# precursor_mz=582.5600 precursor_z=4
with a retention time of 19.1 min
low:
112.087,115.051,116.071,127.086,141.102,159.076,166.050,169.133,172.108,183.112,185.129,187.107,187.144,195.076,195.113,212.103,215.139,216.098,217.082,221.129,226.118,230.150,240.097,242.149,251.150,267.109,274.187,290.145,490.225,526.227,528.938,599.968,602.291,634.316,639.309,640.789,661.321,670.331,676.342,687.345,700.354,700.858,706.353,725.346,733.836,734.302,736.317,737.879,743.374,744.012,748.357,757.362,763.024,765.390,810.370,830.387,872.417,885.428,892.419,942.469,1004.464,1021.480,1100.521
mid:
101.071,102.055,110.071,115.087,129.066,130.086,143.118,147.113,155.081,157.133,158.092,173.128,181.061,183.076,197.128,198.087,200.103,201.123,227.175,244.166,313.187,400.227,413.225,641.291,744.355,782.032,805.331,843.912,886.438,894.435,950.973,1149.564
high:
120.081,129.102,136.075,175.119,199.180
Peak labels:
147.113	y1 +K
892.419	y8
1021.480	y9 +E
1149.564	y10 +K
700.354	y12++ +HL
843.912	y15++ +GTE
894.435	y16++ +T
950.973	y17++ +I
634.316	y17+++
227.175	b2 +IL
129.102	y1-H2O
130.086	y1-NH3
1004.464	y9-NH3
885.428	y16-H2O++
942.469	y17-NH3++
199.180	a2
313.187	LAQ internal
101.071	immonium Q
102.055	immonium E
110.071	immonium H
700.858	y12++ iso1
Interpretation: ILAQITGTEHLKESEADNTKK at M+1
Confidence in the match: favoured, 65%
Runners-up: ILAQ(deam)ITGTEHLKESEADNTKK [outside chance, 20%]
A deamidated peptide is hard to tell from a heavier isotope of the unmodified one.
Protein: PDZ and LIM domain protein 5 (PDLIM5, Q96HC4) | Position in protein: 285-305 | Protein's organism: Homo sapiens | Precursor neutral mass: 2326.211 Da (M+1 peak)

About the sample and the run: Biological source: Homo sapiens. Sample conditions: strain: primary human umbilical vein endothelial cells (HUVEC); material: cells; extract: nuclear protein fraction; treatment: untreated control; method: Q Exactive, data-dependent label-free. Proteins were proteolysed with trypsin. Fragmentation was done with HCD.